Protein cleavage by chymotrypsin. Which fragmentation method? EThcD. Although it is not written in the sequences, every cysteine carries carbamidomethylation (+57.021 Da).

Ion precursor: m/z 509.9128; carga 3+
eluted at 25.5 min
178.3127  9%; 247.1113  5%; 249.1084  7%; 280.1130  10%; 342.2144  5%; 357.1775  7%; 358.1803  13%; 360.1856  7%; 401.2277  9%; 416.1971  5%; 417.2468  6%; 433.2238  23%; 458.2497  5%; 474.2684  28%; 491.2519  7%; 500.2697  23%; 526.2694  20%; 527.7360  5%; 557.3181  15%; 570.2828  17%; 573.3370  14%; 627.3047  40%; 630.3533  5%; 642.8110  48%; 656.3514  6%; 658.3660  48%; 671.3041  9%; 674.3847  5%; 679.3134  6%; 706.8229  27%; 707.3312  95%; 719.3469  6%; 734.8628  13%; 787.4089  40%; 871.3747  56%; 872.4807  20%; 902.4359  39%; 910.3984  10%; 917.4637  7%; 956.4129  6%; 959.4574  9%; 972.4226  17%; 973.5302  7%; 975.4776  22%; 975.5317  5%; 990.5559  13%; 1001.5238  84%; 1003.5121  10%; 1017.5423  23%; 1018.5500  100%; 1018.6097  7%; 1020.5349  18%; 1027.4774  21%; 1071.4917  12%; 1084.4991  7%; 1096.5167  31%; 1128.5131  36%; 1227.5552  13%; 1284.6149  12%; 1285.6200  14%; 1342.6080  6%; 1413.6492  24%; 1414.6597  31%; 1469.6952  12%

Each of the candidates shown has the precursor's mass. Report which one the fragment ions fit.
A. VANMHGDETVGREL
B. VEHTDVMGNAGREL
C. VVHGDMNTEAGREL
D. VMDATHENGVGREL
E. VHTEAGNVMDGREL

It is A, VANMHGDETVGREL. Totals of matched b, y, c and z ions: 30 for A, 13 for B, 12 for C, 16 for D and 12 for E.

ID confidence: confident
Peak identities:
c13++ 707.3312
c8 871.3747
c12++ 642.8110
z6 658.3660
c6 627.3047
z7 787.4089
z8 902.4359
c11 1128.5131
z10 1096.5167
c13 isotope 1414.6597
y4 474.2684
z13++ 706.8229
c13 1413.6492
c4 433.2238
y9 975.4776
c5 570.2828
c9 972.4226
z5 557.3181
c12 isotope 1285.6200
y5 573.3370
z11 1227.5552
c10 1071.4917
c12 1284.6149
z9 959.4574
z3 401.2277
z12++ 671.3041
z12+H 1342.6080
y12++ 679.3134
y3 417.2468
b10++ 527.7360
b4 416.1971
y6 674.3847
z4 458.2497